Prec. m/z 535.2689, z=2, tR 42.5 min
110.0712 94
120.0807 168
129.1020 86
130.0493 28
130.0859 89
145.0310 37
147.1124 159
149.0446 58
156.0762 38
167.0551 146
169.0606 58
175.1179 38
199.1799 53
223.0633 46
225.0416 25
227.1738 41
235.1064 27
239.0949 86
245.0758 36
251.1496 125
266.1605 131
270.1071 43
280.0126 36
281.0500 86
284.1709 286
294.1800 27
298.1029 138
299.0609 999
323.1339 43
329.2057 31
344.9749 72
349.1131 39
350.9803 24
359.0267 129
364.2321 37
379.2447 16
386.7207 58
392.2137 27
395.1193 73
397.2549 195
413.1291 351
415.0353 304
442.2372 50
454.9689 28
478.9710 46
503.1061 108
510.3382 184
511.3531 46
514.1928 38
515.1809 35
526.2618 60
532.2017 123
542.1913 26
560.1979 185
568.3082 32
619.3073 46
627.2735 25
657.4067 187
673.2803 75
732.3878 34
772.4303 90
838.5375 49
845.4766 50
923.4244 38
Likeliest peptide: (pyro)-QGEDFLLHK
Confidence in the match: secure
Competing matches: none
Mods: cyclisation to pyroglutamate on the N-terminus | Elemental formula: C49H72N12O15 | Monoisotopic mass: 1068.5240 Da | Matched intensity: 54%
Fragment matches:
110.0712 94 immonium H
120.0807 168 immonium F
129.1020 86 y1-H2O
130.0493 28 ?
130.0859 89 y1-NH3
145.0310 37 ?
147.1124 159 y1
149.0446 58 ?
156.0762 38 ?
167.0551 146 ?
169.0606 58 b2
175.1179 38 ?
199.1799 53 internal LL-CO
223.0633 46 ?
225.0416 25 ?
227.1738 41 internal LL
235.1064 27 ?
239.0949 86 ?
245.0758 36 internal ED
251.1496 125 internal LH
266.1605 131 y2-H2O
270.1071 43 a3
280.0126 36 ?
281.0500 86 ?
284.1709 286 y2
294.1800 27 ?
298.1029 138 b3
299.0609 999 ?
323.1339 43 ?
329.2057 31 y5(2+)
344.9749 72 ?
349.1131 39 ?
350.9803 24 ?
359.0267 129 ?
364.2321 37 internal LLH
379.2447 16 y3-H2O
386.7207 58 y6(2+)
392.2137 27 ?
395.1193 73 b4-H2O
397.2549 195 y3
413.1291 351 b4
415.0353 304 ?
442.2372 50 y7-H2O(2+)
454.9689 28 ?
478.9710 46 ?
503.1061 108 ?
510.3382 184 y4
511.3531 46 ?
514.1928 38 ?
515.1809 35 ?
526.2618 60 precursor-H2O(2+)
532.2017 123 a5
542.1913 26 b5-H2O
560.1979 185 b5
568.3082 32 ?
619.3073 46 ?
627.2735 25 ?
657.4067 187 y5
673.2803 75 b6
732.3878 34 ?
772.4303 90 y6
838.5375 49 ?
845.4766 50 ?
923.4244 38 b8

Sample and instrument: Sample species: Homo sapiens. Digested with trypsin. Fragmentation mode: HCD.